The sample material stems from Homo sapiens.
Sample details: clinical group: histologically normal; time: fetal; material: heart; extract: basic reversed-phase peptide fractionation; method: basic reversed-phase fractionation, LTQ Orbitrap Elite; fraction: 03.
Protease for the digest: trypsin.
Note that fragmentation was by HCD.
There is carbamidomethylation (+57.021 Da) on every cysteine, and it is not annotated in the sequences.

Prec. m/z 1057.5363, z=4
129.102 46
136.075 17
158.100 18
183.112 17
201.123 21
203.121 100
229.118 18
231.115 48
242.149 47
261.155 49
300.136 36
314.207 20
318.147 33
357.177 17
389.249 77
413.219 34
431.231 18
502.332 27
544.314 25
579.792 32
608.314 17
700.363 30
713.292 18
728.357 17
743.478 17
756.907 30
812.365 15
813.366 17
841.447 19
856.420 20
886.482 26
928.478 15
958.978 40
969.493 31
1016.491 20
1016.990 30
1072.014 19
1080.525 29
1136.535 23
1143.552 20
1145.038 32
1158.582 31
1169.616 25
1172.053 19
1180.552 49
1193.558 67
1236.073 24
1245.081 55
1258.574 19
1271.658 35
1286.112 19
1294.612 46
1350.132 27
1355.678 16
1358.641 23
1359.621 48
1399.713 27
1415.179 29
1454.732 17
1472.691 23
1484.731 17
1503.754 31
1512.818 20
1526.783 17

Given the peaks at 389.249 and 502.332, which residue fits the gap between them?
Gap: 113.083 | Match: leucine or isoleucine (L/I) | Residue mass: 113.084

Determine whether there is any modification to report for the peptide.
Modifications to report: none.

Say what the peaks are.
261.16 (y2 +NK) | 389.25 (y3 +K) | 502.33 (y4 +I) | 743.48 (y6 +QL) | 1503.75 (y12) | 958.98 (y16++) | 1016.49 (y17++ +D) | 1080.53 (y18++ +Q) | 1145.04 (y19++ +E) | 1180.55 (y20++ +A) | 231.12 (b2 +MV) | 318.15 (b3 +S) | 431.23 (b4 +L) | 544.31 (b5 +L) | 1158.58 (b10) | 579.79 (b10++) | 1271.66 (b11 +L) | 1399.71 (b12 +Q) | 700.36 (b12++) | 1512.82 (b13 +L) | 756.91 (b13++) | 129.10 (y1-H2O) | 1072.01 (y18-NH3++) | 1136.54 (y19-NH3++) | 1172.05 (y20-NH3++) | 1236.07 (y21-NH3++) | 300.14 (b3-H2O) | 413.22 (b4-H2O) | 203.12 (a2) | 183.11 (internal SL-H2O) | 201.12 (internal SL) | 229.12 (internal DL) | 242.15 (internal LQ) | 314.21 (internal SLL) | 357.18 (internal DLQ) | 1016.99 (y17++ iso1)

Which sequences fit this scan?
MVSLLQEKNDLQLQVQAEQDNLADAEERCDQLIKNK
Assignment confidence: 90%
Runners-up: none in contention

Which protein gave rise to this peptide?
Myosin-7 (MYH7, P12883), residues 877 to 912.

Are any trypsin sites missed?
Missed sites: 3, after K8, R28 and K34.